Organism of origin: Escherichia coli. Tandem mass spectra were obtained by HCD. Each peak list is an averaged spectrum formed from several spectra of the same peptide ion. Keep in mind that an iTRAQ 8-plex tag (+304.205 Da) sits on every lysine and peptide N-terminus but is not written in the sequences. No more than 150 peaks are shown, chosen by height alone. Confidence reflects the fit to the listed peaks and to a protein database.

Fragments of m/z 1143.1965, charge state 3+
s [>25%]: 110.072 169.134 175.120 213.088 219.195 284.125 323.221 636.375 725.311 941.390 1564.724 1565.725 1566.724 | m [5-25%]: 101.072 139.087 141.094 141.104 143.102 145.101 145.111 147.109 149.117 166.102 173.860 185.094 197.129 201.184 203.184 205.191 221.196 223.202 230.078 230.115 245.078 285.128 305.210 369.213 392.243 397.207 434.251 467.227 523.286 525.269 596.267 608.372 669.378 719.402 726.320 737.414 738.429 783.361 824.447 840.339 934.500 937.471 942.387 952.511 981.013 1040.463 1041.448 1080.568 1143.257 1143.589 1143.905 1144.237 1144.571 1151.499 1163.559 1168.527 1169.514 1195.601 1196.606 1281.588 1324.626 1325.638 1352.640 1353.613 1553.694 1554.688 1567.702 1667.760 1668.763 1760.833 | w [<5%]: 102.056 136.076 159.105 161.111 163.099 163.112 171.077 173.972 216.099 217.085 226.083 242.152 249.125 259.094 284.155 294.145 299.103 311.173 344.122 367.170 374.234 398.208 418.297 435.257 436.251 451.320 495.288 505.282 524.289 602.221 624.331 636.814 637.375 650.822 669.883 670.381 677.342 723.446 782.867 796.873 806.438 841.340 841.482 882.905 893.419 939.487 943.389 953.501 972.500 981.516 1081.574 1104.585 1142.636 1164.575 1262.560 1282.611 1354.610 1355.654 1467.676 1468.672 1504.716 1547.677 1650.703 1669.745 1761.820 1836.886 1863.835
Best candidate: SMLTSQQDENDNPVPDALQVTDEEYER [firm, 99%]
Mods: only the fixed ones
Chemical formula: C135[13C]7H223N38[15N]O57S
Theoretical neutral mass: 3426.5676 Da
Explained intensity: 65%
Protein match: Regulatory ATPase RavA (ravA, P31473)
Position in protein: 188-214
Protein's organism: Escherichia coli
Stretches of unproven order: N10-D11, P13-V14, Y25-E26
Peak labels:
1564.724: y13
1565.725: y13 13C
284.125: internal PDA
1566.724: y13 13C2
175.120: y1
169.134: internal PV-CO
636.375: b3
213.088: internal PD
725.311: y5
941.390: y7
523.286: b2
1040.463: y8
737.414: b4
392.243: b1
1352.640: y11
467.227: y3
952.511: b6
1168.527: y9
1667.760: b12
1080.568: b7
1195.601: b8
1668.763: b12 13C
1169.514: y9 13C
397.207: internal PDAL
942.387: y7 13C
1324.626: b9
525.269: internal PDALQ
1567.702: y13 13C3
1554.688: b11 13C
824.447: b5
1553.694: b11
245.078: internal DE
305.210: cleaved tag
608.372: a3
1281.588: y10
230.078: internal ND
719.402: b4-H2O
840.339: y6
101.072: imm(Q)
285.128: internal PDA 13C
596.267: y4
1760.833: y15
1325.638: b9 13C
934.500: b6-H2O
1151.499: y9-NH3
197.129: internal PV
1196.606: b8 13C
726.320: y5 13C
738.429: b4 13C
185.094: internal PD-CO
1650.703: b12-NH3
216.099: internal SQ
1547.677: y13-NH3
782.867: y13++
344.122: internal NDN
136.076: imm(Y)
311.173: internal NPV
1761.820: y15 13C
1669.745: b12 13C2
259.094: internal EE
1468.672: y12 13C
1081.574: b7 13C
1467.676: y12
242.152: internal LQ
943.389: y7 13C2
505.282: b2-H2O
495.288: a2
1863.835: b14
524.289: b2 13C
953.501: b6 13C
637.375: b3 13C
1282.611: y10 13C
806.438: b5-H2O
624.331: internal PDALQV
398.208: internal PDAL 13C
841.340: y6 13C
217.085: internal TD
102.056: imm(E)